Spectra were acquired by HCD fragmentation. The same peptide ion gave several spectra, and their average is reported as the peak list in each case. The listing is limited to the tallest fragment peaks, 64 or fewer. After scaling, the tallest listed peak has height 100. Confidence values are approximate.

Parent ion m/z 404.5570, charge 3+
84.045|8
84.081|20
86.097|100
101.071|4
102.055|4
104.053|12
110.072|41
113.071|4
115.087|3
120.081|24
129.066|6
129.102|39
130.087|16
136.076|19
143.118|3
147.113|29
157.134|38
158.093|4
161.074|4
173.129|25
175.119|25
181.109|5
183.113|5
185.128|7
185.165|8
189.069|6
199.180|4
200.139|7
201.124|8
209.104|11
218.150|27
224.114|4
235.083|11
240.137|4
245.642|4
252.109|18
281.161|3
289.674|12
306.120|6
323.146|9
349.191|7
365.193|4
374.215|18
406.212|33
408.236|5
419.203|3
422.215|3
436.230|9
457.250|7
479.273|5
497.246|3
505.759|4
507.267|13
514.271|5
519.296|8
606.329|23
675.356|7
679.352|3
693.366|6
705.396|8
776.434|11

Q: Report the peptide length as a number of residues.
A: It contains 12 residues.

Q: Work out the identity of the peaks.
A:
immonium L/I	86.10
immonium H	110.07
y(1)-H2O+	129.10
a(2)+	157.13
y(4)+	406.21
y(1)+	147.11
y(2)+	218.15
p++	606.33
immonium K-NH3	84.08
int. NH	252.11
y(1)-NH3+	130.09
b(5)+	507.27
immonium M	104.05
int. HA	209.10
y(8)+	776.43
int. NHA	323.15
b(4)+	436.23
y(5)+	519.30
y(2)-NH3+	201.12
y(7)+	705.40
y(9)++	457.25
y(2)-H2O+	200.14
b(7)-H2O+	675.36
b(2)+	185.13
y(3)+	349.19
b(7)+	693.37
int. GM	189.07
int. HA-CO	181.11
y(10)++	514.27
a(4)+	408.24
a(5)+	479.27
int. LNH	365.19
int. NH-CO	224.11
int. GM-CO	161.07
y(10)-NH3++	505.76
b(3)-H2O+	281.16
int. NHAV	422.22
b(4)-NH3+	419.20

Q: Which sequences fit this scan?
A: ALNHAVSLGMAK
Certainty: almost certain, 99%
Alternative assignments: none found

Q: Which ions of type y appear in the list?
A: y1, y2, y3, y4, y5, y7, y8, y9 and y10.

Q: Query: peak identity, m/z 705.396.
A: m/z 705.396 = y(7)+; the last 7 residues (VSLGMAK), charge 1+.